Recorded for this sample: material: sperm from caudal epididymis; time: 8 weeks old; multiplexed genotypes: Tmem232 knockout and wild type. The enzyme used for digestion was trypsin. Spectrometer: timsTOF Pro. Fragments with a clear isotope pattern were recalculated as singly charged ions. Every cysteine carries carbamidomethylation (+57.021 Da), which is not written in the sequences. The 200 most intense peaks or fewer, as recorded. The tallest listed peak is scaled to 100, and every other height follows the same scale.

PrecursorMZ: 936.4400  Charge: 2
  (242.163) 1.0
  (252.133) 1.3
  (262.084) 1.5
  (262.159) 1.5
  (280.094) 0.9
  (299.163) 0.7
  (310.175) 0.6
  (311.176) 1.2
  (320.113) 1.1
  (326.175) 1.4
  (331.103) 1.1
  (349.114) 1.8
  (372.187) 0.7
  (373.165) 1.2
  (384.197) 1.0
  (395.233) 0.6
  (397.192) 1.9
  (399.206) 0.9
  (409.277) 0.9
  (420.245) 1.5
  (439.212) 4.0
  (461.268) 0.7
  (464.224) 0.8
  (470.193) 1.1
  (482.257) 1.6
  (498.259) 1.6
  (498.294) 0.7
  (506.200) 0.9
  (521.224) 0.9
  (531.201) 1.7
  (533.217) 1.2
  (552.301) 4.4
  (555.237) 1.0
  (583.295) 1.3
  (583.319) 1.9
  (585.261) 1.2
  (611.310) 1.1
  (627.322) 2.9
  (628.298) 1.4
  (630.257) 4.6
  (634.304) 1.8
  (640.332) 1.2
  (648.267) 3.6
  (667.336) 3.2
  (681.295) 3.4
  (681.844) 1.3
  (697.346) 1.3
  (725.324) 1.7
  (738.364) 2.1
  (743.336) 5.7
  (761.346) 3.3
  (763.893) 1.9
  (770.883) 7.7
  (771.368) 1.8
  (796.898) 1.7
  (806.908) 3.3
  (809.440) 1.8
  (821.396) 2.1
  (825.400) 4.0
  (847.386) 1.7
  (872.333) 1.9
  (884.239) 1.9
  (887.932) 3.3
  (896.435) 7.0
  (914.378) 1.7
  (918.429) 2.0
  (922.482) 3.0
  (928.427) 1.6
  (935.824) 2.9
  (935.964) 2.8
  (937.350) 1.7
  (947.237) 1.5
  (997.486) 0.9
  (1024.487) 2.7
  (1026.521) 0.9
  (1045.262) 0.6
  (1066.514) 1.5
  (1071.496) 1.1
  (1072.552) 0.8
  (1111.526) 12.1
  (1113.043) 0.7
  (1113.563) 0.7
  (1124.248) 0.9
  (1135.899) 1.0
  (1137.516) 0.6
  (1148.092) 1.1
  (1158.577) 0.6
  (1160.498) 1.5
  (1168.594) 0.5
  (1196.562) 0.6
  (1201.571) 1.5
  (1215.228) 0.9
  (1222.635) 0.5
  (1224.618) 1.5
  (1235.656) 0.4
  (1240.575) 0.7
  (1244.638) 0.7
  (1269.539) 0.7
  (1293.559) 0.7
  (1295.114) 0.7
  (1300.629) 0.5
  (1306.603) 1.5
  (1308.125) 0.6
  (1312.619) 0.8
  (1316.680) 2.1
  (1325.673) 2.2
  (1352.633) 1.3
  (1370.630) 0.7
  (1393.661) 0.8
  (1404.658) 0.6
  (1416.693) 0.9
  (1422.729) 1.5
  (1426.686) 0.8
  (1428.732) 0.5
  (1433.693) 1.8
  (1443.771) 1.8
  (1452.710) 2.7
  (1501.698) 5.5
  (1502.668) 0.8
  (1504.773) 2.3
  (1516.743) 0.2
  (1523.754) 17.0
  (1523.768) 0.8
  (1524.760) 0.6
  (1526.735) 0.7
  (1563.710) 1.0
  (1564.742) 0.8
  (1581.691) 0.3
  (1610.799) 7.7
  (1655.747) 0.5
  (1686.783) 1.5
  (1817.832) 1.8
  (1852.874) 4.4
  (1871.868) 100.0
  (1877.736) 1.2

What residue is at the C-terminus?
Lysine, written K.

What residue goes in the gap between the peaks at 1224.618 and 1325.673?
Spacing 101.055 -> threonine (T), residue mass 101.048.

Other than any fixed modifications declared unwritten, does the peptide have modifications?
No, there is none to report.

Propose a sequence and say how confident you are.
TCSPTTLSQASADLEYK
Conf.: 99%

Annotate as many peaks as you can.
y2 = 310.18, y3 = 439.21, y4 = 552.30, y5 = 667.34, y6 = 738.36, y7 = 825.40, y8 = 896.44, y9 = 1024.49, y10 = 1111.53, y11 = 1224.62, y12 = 1325.67, y13 = 1426.69, y14 = 1523.75, y15 = 1610.80, b2 = 262.08, b3 = 349.11, b6 = 648.27, b7 = 761.35, y15-18^2+ = 796.90, b3-18 = 331.10, b6-18 = 630.26, b7-18 = 743.34, prec = 1871.87, internal DLEY = 521.22, y14 13C = 1524.76

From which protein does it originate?
E3 ubiquitin/ISG15 ligase TRIM25 (Trim25, Q61510), residues 184 to 200.

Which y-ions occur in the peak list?
y2, y3, y4, y5, y6, y7, y8, y9, y10, y11, y12, y13, y14 and y15.